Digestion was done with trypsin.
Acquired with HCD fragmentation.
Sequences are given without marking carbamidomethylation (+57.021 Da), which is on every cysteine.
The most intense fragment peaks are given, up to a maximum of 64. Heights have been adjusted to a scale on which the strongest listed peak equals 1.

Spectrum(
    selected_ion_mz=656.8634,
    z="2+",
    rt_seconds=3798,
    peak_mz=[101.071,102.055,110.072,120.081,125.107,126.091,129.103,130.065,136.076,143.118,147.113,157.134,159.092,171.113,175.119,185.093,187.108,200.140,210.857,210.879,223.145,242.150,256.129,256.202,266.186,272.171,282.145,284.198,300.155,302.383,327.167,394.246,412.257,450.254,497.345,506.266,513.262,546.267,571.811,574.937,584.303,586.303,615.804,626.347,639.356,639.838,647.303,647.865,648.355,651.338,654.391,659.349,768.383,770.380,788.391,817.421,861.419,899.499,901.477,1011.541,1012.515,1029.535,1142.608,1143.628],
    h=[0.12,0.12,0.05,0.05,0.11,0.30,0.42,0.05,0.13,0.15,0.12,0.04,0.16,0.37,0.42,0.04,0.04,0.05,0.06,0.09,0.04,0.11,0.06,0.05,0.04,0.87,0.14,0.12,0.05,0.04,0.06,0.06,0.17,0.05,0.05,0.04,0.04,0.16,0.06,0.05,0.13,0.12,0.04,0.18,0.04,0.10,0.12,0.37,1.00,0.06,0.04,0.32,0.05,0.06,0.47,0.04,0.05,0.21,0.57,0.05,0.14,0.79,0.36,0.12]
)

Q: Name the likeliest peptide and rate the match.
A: [Acetyl]-KLQLELNQER
Conf.: 99%

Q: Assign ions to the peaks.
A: prec-NH3++ = 648.36; y8 = 1029.54; y7 = 901.48; y6 = 788.39; y1 = 175.12; prec-H2O++ = 647.87; b1 = 171.11; y5 = 659.35; b3 = 412.26; y4 = 546.27; a1 = 143.12; y8-NH3 = 1012.52; imm Q = 101.07; b2 = 284.20; imm E = 102.06; internal LQ = 242.15; b3-H2O = 394.25; y6-H2O = 770.38; y9++ = 571.81; a2 = 256.20; y8-H2O++ = 506.27; b2-H2O = 266.19